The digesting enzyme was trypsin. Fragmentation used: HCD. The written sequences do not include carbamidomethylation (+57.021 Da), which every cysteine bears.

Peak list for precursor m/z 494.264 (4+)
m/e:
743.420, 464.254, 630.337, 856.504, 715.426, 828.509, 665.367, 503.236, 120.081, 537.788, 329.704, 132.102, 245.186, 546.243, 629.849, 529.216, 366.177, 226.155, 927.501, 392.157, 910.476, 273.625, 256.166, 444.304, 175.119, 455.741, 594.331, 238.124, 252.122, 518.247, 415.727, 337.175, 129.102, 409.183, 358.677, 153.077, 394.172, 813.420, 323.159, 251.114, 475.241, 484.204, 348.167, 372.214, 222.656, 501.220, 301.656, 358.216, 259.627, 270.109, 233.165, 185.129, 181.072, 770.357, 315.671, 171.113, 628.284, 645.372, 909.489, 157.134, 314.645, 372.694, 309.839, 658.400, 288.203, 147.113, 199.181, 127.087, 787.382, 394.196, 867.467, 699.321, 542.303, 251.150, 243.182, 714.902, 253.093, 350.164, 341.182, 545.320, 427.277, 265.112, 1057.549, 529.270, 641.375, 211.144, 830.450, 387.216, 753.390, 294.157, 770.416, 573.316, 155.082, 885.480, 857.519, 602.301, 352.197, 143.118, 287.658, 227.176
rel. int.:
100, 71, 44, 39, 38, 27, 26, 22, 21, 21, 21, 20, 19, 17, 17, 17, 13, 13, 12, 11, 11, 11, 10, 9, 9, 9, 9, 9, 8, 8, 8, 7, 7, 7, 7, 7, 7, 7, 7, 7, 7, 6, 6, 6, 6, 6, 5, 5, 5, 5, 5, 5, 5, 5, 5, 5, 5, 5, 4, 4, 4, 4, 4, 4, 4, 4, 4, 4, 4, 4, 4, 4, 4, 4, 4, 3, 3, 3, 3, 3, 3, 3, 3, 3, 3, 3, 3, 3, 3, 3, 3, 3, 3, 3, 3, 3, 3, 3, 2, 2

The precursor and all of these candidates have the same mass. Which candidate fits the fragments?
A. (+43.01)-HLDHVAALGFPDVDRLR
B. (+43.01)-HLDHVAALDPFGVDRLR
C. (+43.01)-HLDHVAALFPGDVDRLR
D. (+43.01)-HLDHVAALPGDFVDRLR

Answer: C
The counts of b and y ions that match are 21 for A, 22 for B, 26 for C and 20 for D.

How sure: almost certain, 99%
Labelled peaks:
120.081 immonium F
153.077 a1
175.119 y1
181.072 b1
222.656 y3^2
256.166 int AAL
270.109 int PGD
273.625 b4^2
288.203 y2
294.157 b2
309.839 y8^3
323.159 b5^2
329.704 y5^2
358.216 int LFP
358.677 b6^2
366.177 int LDH
387.216 y6^2
394.196 b7^2
409.183 b3
415.727 y7^2
427.277 y3-NH3
444.304 y3
455.741 y8-NH3^2
464.254 y8^2
484.204 int PGDVD
518.247 a4
529.270 y9-NH3^2
537.788 y9^2
542.303 y4-NH3
546.243 b4
594.331 y10^2
629.849 y11^2
641.375 y5-NH3
658.400 y5
665.367 y12^2
714.902 y13^2
787.382 b7
813.420 y7-NH3
830.450 y7
909.489 y8-H2O
910.476 y8-NH3
927.501 y8
1057.549 y9-NH3